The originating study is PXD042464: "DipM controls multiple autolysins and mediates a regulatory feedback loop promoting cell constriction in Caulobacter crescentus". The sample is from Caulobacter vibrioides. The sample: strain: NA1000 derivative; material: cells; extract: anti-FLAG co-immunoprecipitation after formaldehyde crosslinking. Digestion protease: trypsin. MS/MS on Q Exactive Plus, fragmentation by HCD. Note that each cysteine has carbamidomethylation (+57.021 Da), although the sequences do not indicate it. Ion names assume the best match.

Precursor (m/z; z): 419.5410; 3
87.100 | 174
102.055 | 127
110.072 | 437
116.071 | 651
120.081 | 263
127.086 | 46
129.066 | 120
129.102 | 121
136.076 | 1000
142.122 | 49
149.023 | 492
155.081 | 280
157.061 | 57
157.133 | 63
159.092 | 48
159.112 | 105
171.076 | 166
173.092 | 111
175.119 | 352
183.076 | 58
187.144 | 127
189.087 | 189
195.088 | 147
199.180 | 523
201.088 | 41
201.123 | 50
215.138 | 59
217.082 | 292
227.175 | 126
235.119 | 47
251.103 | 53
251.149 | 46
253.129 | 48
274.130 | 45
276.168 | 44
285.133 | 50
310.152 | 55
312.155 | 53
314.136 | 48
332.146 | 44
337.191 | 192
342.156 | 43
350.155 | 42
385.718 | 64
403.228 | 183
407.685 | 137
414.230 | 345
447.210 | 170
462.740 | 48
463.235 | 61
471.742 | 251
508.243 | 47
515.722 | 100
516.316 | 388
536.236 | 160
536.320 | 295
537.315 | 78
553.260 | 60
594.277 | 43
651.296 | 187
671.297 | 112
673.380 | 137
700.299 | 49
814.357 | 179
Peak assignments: 110.072 [immonium H] | 116.071 [y1+] | 120.081 [immonium F] | 136.076 [immonium Y] | 199.180 [a2+] | 227.175 [b2+] | 235.119 [y2-H2O+] | 253.129 [y2+] | 310.152 [y3+] | 332.146 [int HGH] | 342.156 [int GFH] | 407.685 [y7++] | 447.210 [y4+] | 515.722 [y9++] | 594.277 [y5+] | 651.296 [y6+] | 814.357 [y7+]
Top hit: ILTDYGFHGHP - 99%
Error: +2.1 ppm
Backbone bonds with an ion: 8 of 10
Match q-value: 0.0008
Protein match: NADH-quinone oxidoreductase subunit C (nuoC, Q9A6X2)
Specificity: one end was not made by the enzyme
Order not fixed by the main ion series: T3-D4